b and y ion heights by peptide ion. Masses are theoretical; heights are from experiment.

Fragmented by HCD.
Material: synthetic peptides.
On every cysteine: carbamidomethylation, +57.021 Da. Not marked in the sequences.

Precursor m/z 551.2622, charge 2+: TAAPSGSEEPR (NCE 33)
Peak: 173.0921 / 16 (b2)
Peak: 175.1190 / 154 (y1)
Peak: 244.1292 / 20 (b3)
Peak: 272.1717 / 999 (y2)
Peak: 401.2143 / 129 (y3)
Peak: 761.3424 / 13 (y7)

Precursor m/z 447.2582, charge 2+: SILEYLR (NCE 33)
Peak: 175.1190 / 160 (y1)
Peak: 201.1234 / 191 (b2)
Peak: 288.2030 / 38 (y2)
Peak: 314.2074 / 13 (b3)
Peak: 451.2664 / 310 (y3)
Peak: 580.3090 / 372 (y4)
Peak: 693.3930 / 999 (y5)
Peak: 806.4771 / 8 (y6)

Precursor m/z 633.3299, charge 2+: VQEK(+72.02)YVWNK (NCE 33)
Peak: 147.1128 / 264 (y1)
Peak: 228.1343 / 705 (b2)
Peak: 261.1557 / 605 (y2)
Peak: 357.1768 / 148 (b3)
Peak: 447.2350 / 999 (y3)
Peak: 546.3035 / 407 (y4)
Peak: 557.2930 / 86 (b4)
Peak: 583.7957 / 40 (y8^2)
Peak: 709.3668 / 551 (y5)
Peak: 720.3563 / 92 (b5)
Peak: 819.4247 / 27 (b6)
Peak: 909.4828 / 359 (y6)
Peak: 1038.5255 / 743 (y7)
Peak: 1166.5841 / 76 (y8)

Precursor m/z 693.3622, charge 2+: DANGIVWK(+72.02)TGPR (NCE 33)
Peak: 175.1190 / 302 (y1)
Peak: 187.0713 / 94 (b2)
Peak: 272.1717 / 129 (y2)
Peak: 301.1143 / 43 (b3)
Peak: 329.1932 / 148 (y3)
Peak: 358.1357 / 284 (b4)
Peak: 408.7218 / 31 (y6^2)
Peak: 430.2408 / 177 (y4)
Peak: 471.2198 / 72 (b5)
Peak: 630.3569 / 239 (y5)
Peak: 816.4363 / 673 (y6)
Peak: 915.5047 / 999 (y7)
Peak: 1028.5887 / 110 (y8)
Peak: 1085.6102 / 213 (y9)
Peak: 1199.6531 / 44 (y10)

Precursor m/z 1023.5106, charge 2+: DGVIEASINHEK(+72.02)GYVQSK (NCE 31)
Peak: 147.1128 / 177 (y1)
Peak: 173.0557 / 38 (b2)
Peak: 234.1448 / 689 (y2)
Peak: 272.1241 / 999 (b3)
Peak: 362.2034 / 565 (y3)
Peak: 385.2082 / 283 (b4)
Peak: 461.2718 / 442 (y4)
Peak: 514.2507 / 245 (b5)
Peak: 574.2908 / 24 (y9^2)
Peak: 583.2778 / 24 (b11^2)
Peak: 585.2878 / 126 (b6)
Peak: 624.3351 / 122 (y5)
Peak: 631.3122 / 10 (y10^2)
Peak: 672.3199 / 175 (b7)
Peak: 681.3566 / 448 (y6)
Peak: 683.3359 / 51 (b12^2)
Peak: 687.8542 / 14 (y11^2)
Peak: 711.8466 / 35 (b13^2)
Peak: 731.3702 / 161 (y12^2)
Peak: 766.8888 / 326 (y13^2)
Peak: 785.4039 / 24 (b8)
Peak: 793.3783 / 34 (b14^2)
Peak: 831.4101 / 229 (y14^2)
Peak: 842.9125 / 24 (b15^2)
Peak: 881.4727 / 259 (y7)
Peak: 887.9521 / 350 (y15^2)
Peak: 899.4469 / 39 (b9)
Peak: 937.4863 / 40 (y16^2)
Peak: 950.4578 / 31 (b17^2)
Peak: 965.9971 / 184 (y17^2)
Peak: 1010.5153 / 210 (y8)
Peak: 1036.5059 / 65 (b10)
Peak: 1147.5742 / 274 (y9)
Peak: 1165.5483 / 127 (b11)
Peak: 1261.6172 / 445 (y10)
Peak: 1365.6644 / 192 (b12)
Peak: 1374.7012 / 94 (y11)
Peak: 1422.6859 / 81 (b13)
Peak: 1461.7333 / 269 (y12)
Peak: 1532.7704 / 271 (y13)
Peak: 1585.7493 / 246 (b14)
Peak: 1661.8130 / 151 (y14)
Peak: 1684.8177 / 248 (b15)
Peak: 1774.8970 / 36 (y15)
Peak: 1812.8762 / 107 (b16)
Peak: 1899.9083 / 15 (b17)

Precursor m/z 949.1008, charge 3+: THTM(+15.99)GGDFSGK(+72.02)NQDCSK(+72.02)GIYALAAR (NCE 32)
Peak: 175.1190 / 731 (y1)
Peak: 239.1139 / 123 (b2)
Peak: 246.1561 / 255 (y2)
Peak: 317.1932 / 304 (y3)
Peak: 430.2773 / 227 (y4)
Peak: 487.1969 / 45 (b4)
Peak: 501.3144 / 218 (y5)
Peak: 504.1980 / 17 (b10^2)
Peak: 517.8033 / 49 (y9^2)
Peak: 544.2184 / 51 (b5)
Peak: 601.2399 / 45 (b6)
Peak: 664.3777 / 618 (y6)
Peak: 716.2668 / 15 (b7)
Peak: 777.4617 / 293 (y7)
Peak: 834.4832 / 999 (y8)
Peak: 863.3352 / 119 (b8)
Peak: 948.4677 / 27 (y16^2)
Peak: 1007.3887 / 101 (b10)
Peak: 1034.5994 / 108 (y9)
Peak: 1034.9204 / 166 (b18^2)
Peak: 1121.6313 / 204 (y10)
Peak: 1207.5048 / 176 (b11)
Peak: 1321.5477 / 48 (b12)
Peak: 1449.6063 / 58 (b13)

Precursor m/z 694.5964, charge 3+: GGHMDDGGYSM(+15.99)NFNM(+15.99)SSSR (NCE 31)
Peak: 115.0502 / 78 (b2)
Peak: 175.1190 / 754 (y1)
Peak: 192.0784 / 14 (b4^2)
Peak: 252.1091 / 379 (b3)
Peak: 292.1288 / 101 (y5^2)
Peak: 349.1503 / 30 (y6^2)
Peak: 349.1830 / 285 (y3)
Peak: 364.1268 / 92 (b8^2)
Peak: 383.1496 / 283 (b4)
Peak: 422.6845 / 109 (y7^2)
Peak: 436.2150 / 522 (y4)
Peak: 445.6585 / 30 (b9^2)
Peak: 479.7060 / 29 (y8^2)
Peak: 498.1765 / 117 (b5)
Peak: 553.2237 / 23 (y9^2)
Peak: 583.2504 / 365 (y5)
Peak: 670.2250 / 61 (b7)
Peak: 693.2479 / 84 (b13^2)
Peak: 697.2933 / 999 (y6)
Peak: 727.2464 / 805 (b8)
Peak: 844.3618 / 369 (y7)
Peak: 890.3098 / 503 (b9)
Peak: 958.4047 / 354 (y8)
Peak: 977.3418 / 204 (b10)
Peak: 1105.4401 / 63 (y9)
Peak: 1124.3772 / 90 (b11)
Peak: 1192.4722 / 25 (y10)
Peak: 1238.4200 / 7 (b12)
Peak: 1385.4885 / 10 (b13)

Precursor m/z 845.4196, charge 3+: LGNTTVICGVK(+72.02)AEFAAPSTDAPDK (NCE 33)
Peak: 147.1128 / 184 (y1)
Peak: 171.1128 / 95 (b2)
Peak: 285.1557 / 62 (b3)
Peak: 359.1925 / 275 (y3)
Peak: 415.6982 / 107 (y8^2)
Peak: 430.2296 / 209 (y4)
Peak: 699.4036 / 80 (b7)
Peak: 733.3363 / 152 (y7)
Peak: 830.3890 / 999 (y8)
Peak: 901.4261 / 509 (y9)
Peak: 972.4633 / 243 (y10)
Peak: 1119.5317 / 165 (y11)
Peak: 1248.5742 / 110 (y12)
Peak: 1319.6113 / 354 (y13)

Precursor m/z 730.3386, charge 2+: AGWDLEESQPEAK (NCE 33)
Peak: 129.0659 / 149 (b2)
Peak: 147.1128 / 717 (y1)
Peak: 218.1499 / 271 (y2)
Peak: 444.2453 / 999 (y4)
Peak: 659.3359 / 245 (y6)
Peak: 788.3785 / 297 (y7)
Peak: 917.4211 / 690 (y8)
Peak: 1030.5051 / 272 (y9)
Peak: 1145.5321 / 550 (y10)

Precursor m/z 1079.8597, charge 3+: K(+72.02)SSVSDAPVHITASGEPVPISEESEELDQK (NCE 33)
Peak: 147.1128 / 135 (y1)
Peak: 275.1714 / 248 (y2)
Peak: 288.1554 / 514 (b2)
Peak: 375.1874 / 436 (b3)
Peak: 390.1983 / 167 (y3)
Peak: 474.2558 / 110 (b4)
Peak: 503.2824 / 127 (y4)
Peak: 632.3250 / 126 (y5)
Peak: 702.3304 / 360 (y12^2)
Peak: 761.3676 / 108 (y6)
Peak: 848.3996 / 201 (y7)
Peak: 977.4422 / 215 (y8)
Peak: 1106.4847 / 133 (y9)
Peak: 1193.5168 / 705 (y10)
Peak: 1306.6008 / 115 (y11)
Peak: 1403.6537 / 999 (y12)
Peak: 1475.7118 / 411 (y28^2)
Peak: 1599.7748 / 130 (y14)
Peak: 1638.7970 / 146 (b16)

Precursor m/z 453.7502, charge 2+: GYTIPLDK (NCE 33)
Peak: 147.1128 / 91 (y1)
Peak: 221.0921 / 129 (b2)
Peak: 236.6419 / 23 (y4^2)
Peak: 262.1397 / 328 (y2)
Peak: 322.1397 / 80 (b3)
Peak: 375.2238 / 78 (y3)
Peak: 472.2766 / 999 (y4)
Peak: 585.3607 / 89 (y5)
Peak: 686.4083 / 114 (y6)

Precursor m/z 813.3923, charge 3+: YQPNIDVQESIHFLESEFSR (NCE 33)
Peak: 175.1190 / 197 (y1)
Peak: 262.1510 / 62 (y2)
Peak: 292.1292 / 704 (b2)
Peak: 409.2194 / 157 (y3)
Peak: 538.2620 / 53 (y4)
Peak: 576.2776 / 236 (y9^2)
Peak: 625.2940 / 363 (y5)
Peak: 676.3357 / 86 (y11^2)
Peak: 740.8570 / 90 (y12^2)
Peak: 754.3366 / 333 (y6)
Peak: 804.8863 / 152 (y13^2)
Peak: 854.4205 / 284 (y14^2)
Peak: 867.4207 / 638 (y7)
Peak: 911.9340 / 342 (y15^2)
Peak: 968.4760 / 273 (y16^2)
Peak: 1014.4891 / 837 (y8)
Peak: 1015.4787 / 406 (b17^2)
Peak: 1025.4974 / 159 (y17^2)
Peak: 1074.0238 / 671 (y18^2)
Peak: 1151.5480 / 999 (y9)
Peak: 1264.6321 / 233 (y10)
Peak: 1351.6641 / 451 (y11)
Peak: 1480.7067 / 358 (y12)
Peak: 1608.7653 / 448 (y13)
Peak: 1707.8336 / 141 (y14)
Peak: 1822.8606 / 131 (y15)
Peak: 1935.9447 / 29 (y16)

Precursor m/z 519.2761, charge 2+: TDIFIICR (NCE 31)
Peak: 175.1190 / 401 (y1)
Peak: 217.0819 / 615 (b2)
Peak: 281.1625 / 23 (y4^2)
Peak: 330.1660 / 286 (b3)
Peak: 335.1496 / 99 (y2)
Peak: 354.6967 / 13 (y5^2)
Peak: 448.2337 / 494 (y3)
Peak: 477.2344 / 91 (b4)
Peak: 561.3177 / 684 (y4)
Peak: 590.3184 / 16 (b5)
Peak: 703.4025 / 2 (b6)
Peak: 708.3862 / 999 (y5)
Peak: 821.4702 / 339 (y6)
Peak: 936.4971 / 86 (y7)

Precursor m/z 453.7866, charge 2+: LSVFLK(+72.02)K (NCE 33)
Peak: 147.1128 / 249 (y1)
Peak: 201.1234 / 413 (b2)
Peak: 347.2289 / 999 (y2)
Peak: 447.2602 / 94 (b4)
Peak: 460.3130 / 639 (y3)
Peak: 560.3442 / 58 (b5)
Peak: 607.3813 / 869 (y4)
Peak: 706.4498 / 439 (y5)
Peak: 793.4818 / 644 (y6)